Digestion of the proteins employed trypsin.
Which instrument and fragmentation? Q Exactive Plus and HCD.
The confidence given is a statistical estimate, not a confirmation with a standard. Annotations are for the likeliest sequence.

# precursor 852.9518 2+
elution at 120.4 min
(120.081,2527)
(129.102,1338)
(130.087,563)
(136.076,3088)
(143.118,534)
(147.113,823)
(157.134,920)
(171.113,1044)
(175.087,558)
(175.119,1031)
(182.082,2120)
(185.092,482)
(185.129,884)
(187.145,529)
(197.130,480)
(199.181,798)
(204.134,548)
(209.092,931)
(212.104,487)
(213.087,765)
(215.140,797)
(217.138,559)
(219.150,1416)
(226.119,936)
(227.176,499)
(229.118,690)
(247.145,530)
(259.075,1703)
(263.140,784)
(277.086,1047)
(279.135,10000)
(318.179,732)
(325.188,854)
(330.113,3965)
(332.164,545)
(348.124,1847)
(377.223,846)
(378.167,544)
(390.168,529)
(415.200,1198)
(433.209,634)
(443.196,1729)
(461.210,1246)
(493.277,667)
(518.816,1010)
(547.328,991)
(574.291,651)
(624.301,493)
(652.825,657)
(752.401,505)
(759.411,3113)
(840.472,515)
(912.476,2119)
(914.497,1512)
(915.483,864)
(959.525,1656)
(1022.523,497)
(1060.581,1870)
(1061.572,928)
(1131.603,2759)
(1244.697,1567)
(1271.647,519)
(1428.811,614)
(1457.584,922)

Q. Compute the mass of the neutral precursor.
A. The calculation (m/z − 1.00728) × 2 returns 1703.889 Da.

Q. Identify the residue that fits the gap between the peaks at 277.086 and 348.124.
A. The peaks are 71.038 apart, matching alanine (A) with residue mass 71.037.

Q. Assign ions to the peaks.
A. 330.113 [b3-H2O], 759.411 [y7], 1131.603 [y11], 1060.581 [y10], 348.124 [b3], 443.196 [b4-H2O], 259.075 [b2-H2O], 959.525 [y9], 1244.697 [y12], 129.102 [y1-H2O], 461.210 [b4], 277.086 [b2], 547.328 [y5], 377.223 [y3], 147.113 [y1], 213.087 [b2-CH4SO], 574.291 [b5], 433.209 [a4], 1428.811 [y14], 130.087 [y1-NH3], 332.164 [M[Oxidation]AL internal]

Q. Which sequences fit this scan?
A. EM[Oxidation]ALLATSLPDGIMVK
P(correct): 0.99

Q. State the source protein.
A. (E3-independent) E2 ubiquitin-conjugating enzyme UBE2O (Ube2o, Q6ZPJ3), residues 958 to 973.

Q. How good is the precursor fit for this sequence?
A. The m/z calculates to 852.9492, so the error is +3.1 ppm.